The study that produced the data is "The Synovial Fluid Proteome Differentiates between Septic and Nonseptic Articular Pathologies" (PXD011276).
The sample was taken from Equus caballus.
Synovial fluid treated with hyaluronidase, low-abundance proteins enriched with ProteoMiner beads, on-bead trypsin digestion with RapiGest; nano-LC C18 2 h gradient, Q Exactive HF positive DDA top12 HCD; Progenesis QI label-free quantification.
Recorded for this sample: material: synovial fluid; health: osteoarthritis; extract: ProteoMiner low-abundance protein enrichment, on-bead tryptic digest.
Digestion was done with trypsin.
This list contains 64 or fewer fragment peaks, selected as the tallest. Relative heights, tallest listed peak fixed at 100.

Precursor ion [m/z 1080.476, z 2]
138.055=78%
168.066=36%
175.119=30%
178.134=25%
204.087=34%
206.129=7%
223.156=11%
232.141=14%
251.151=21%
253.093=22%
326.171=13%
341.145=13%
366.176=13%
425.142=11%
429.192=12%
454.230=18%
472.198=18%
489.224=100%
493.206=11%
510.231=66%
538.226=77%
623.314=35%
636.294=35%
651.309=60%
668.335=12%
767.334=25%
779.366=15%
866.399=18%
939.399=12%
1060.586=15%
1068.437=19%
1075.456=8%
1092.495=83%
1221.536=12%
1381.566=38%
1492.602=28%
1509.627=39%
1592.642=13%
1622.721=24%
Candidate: LGDDHLQC(cam)EPEVMFPC(cam)GR
Est. probability: 90%
Modifications: carbamidomethylation on C8 and carbamidomethylation on C16
Elemental formula: C90H138N26O30S3
Matched intensity: 75%
Source protein: Vitamin K-dependent protein C (PROC, A0A5F5PZL5)
Protein positions: 393-410
Measured neutral mass: 2158.937 Da
Stretches of unproven order: L1-H5, P10-E11, P15-C16
Labelled peaks: 175.119 (y1+), 223.156 (internal-HL-CO), 232.141 (y2+), 251.151 (internal-HL), 253.093 (internal-DH), 326.171 (internal-PEV), 366.176 (internal-DHL), 425.142 (internal-GDDH), 472.198 (y4-NH3+), 489.224 (y4+), 510.231 (a5+), 538.226 (b5+), 623.314 (a6+), 636.294 (y5+), 651.309 (b6+), 767.334 (y6+), 779.366 (b7+), 866.399 (y7+), 939.399 (b8+), 1068.437 (b9+), 1092.495 (y9+), 1221.536 (y10+), 1381.566 (y11+), 1492.602 (y12-NH3+), 1509.627 (y12+), 1622.721 (y13+)